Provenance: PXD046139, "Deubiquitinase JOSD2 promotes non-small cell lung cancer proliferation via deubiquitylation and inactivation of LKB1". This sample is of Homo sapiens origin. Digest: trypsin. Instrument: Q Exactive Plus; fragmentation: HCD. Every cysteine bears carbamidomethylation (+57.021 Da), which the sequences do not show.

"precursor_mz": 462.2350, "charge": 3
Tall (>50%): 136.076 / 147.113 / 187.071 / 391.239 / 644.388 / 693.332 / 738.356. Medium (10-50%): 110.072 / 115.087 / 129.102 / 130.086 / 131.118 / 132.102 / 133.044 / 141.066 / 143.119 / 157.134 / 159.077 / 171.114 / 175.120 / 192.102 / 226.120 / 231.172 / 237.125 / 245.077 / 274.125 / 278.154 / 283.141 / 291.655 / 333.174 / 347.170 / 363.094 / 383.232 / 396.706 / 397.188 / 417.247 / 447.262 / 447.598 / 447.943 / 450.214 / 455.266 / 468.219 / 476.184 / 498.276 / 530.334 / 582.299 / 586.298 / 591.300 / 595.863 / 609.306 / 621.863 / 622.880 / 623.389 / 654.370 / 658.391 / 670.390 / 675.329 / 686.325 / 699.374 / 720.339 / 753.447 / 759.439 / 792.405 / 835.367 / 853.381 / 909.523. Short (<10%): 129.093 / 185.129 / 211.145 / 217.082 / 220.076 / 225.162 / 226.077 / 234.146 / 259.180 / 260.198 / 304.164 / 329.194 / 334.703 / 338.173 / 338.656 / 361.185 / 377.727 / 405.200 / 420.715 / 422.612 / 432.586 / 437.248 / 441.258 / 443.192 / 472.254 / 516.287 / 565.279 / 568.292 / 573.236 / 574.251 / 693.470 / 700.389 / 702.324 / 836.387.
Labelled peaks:
mz,ion
147.113,y1 +K
234.146,y2 +S
472.254,y4 +TH
586.298,y5 +N
699.374,y6 +I
909.523,y8 +PL
455.266,y8(2+)
274.125,b2 +IC
476.184,b4 +SD
573.236,b5 +P
686.325,b6 +L
129.102,y1-18
130.086,y1-17
568.292,y5-18
110.072,immonium H
133.044,immonium C(cam)
Best match: ICSDPLINTHSK (99%)
Modifications: only the fixed ones; Calculated monoisotopic mass: 1383.6816 Da; Share of listed intensity explained: 18%; Backbone bonds with an ion: 8 of 11; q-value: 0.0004; Measured neutral mass: 1383.683 Da; Residues whose order the peaks leave open: I1-C2, S3-D4, T9-H10